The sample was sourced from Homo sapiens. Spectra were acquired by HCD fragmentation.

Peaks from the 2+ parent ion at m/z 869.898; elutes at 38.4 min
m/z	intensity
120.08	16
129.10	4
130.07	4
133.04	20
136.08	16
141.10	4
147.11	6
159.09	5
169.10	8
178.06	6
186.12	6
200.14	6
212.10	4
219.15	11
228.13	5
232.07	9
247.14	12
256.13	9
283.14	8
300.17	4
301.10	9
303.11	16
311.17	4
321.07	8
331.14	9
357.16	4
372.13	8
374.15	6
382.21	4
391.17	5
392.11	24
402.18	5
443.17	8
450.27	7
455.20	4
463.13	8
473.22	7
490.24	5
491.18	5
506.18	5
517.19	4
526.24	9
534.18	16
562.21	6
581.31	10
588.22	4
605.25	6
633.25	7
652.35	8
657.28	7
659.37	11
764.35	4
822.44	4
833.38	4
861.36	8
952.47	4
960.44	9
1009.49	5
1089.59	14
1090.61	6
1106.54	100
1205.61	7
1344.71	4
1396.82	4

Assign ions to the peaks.
ion	m/z
y1	147.11
y4	450.27
y5	581.31
y6	652.35
y9	952.47
y10	1009.49
y11	1106.54
y12	1205.61
b3	303.11
b5	534.18
b6	633.25
y1-H2O	129.10
a5	506.18
a6	605.25
PGG internal	212.10
VPGG internal	311.17
C[+57.0215]AV internal	331.14
AC[+57.0215]C[+57.0215] internal	392.11
PGGGW internal	455.20
PGGGWA internal	526.24
imm(F)	120.08
imm(C(cam))	133.04
imm(W)	159.09

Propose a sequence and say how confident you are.
  AAC[+57.0215]C[+57.0215]AVPGGGWAMGFVK [99%]

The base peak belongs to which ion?
m/z 1106.54 is y11: the last 11 residues (PGGGWAMGFVK), charge 1+.